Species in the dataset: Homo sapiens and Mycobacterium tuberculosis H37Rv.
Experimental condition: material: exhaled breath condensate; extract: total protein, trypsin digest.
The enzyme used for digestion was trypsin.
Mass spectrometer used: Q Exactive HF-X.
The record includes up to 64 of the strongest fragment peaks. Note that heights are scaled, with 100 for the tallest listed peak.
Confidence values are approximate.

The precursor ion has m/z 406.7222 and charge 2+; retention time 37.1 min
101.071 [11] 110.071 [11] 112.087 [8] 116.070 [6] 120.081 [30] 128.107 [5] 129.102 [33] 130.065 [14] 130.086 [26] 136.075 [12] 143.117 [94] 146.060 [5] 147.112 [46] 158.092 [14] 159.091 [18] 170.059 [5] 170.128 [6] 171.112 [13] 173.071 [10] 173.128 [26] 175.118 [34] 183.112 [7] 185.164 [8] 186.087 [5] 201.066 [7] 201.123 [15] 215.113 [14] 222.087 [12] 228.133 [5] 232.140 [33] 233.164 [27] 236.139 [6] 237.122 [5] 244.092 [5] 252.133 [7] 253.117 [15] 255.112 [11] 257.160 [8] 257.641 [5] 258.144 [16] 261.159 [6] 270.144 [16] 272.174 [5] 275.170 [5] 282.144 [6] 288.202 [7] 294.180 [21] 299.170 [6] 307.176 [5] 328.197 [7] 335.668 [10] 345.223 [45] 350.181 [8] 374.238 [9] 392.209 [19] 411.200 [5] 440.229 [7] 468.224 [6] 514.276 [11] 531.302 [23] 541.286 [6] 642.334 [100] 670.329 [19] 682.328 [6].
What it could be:
1. GLE(-h2o)WLGR [45%]
2. GLE(-h2o)WIGR [45%]
Precursor neutral mass: 811.430 Da
What each peak is under the best match:
112.087 imm. R-NH3
143.117 a2
158.092 y1-NH3
159.091 imm. W
171.112 b2
175.118 y1
215.113 y2-NH3
232.140 y2
257.641 y4-NH3(2+)
282.144 b3
328.197 y3-NH3
345.223 y3
411.200 int. LE(-h2o)W
440.229 a4
468.224 b4
514.276 y4-NH3
531.302 y4
642.334 y5